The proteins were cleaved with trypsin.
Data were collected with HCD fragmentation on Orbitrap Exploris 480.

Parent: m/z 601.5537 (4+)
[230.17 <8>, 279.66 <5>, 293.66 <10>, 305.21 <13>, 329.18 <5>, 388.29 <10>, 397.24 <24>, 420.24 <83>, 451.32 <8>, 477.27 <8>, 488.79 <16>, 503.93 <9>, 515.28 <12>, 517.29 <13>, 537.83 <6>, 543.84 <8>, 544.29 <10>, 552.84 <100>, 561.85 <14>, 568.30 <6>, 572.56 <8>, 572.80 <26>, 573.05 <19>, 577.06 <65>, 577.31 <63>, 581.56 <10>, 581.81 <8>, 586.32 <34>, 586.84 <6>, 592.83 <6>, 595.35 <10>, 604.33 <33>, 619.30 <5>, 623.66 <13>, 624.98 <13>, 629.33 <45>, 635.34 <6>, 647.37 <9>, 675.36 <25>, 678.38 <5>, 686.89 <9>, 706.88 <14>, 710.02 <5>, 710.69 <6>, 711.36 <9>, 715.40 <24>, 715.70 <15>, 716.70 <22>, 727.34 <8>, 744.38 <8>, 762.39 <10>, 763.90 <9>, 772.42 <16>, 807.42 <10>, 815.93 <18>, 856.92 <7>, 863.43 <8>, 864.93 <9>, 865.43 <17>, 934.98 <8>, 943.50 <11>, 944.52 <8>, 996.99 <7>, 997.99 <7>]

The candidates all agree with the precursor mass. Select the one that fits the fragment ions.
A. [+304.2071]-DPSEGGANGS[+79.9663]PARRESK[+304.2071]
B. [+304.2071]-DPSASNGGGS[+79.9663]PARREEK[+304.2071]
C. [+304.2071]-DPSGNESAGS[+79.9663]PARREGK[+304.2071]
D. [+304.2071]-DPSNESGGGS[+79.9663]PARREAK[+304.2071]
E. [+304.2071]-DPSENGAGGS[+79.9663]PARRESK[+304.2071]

B = [+304.2071]-DPSASNGGGS[+79.9663]PARREEK[+304.2071]. How many b and y ions match? 5 for A, 8 for B, 5 for C, 5 for D and 4 for E.

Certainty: 99%
Annotation: {"305.21": "tag ion", "397.24": "y7(3+)", "420.24": "b1", "451.32": "y1", "517.29": "b2", "577.06": "p-H3PO4(4+)", "577.31": "p-H3PO4(4+) M+1", "586.32": "b3-H2O", "586.84": "y7-NH3(2+)", "595.35": "y7(2+)", "604.33": "b3", "647.37": "a4", "675.36": "b4", "686.89": "y10-H3PO4(2+)", "715.40": "y11-H3PO4(2+)", "744.38": "b5-H2O", "762.39": "b5", "772.42": "y12-H3PO4(2+)", "815.93": "y13-H3PO4(2+)", "863.43": "b15-H3PO4(2+)", "943.50": "y16-H3PO4(2+)"}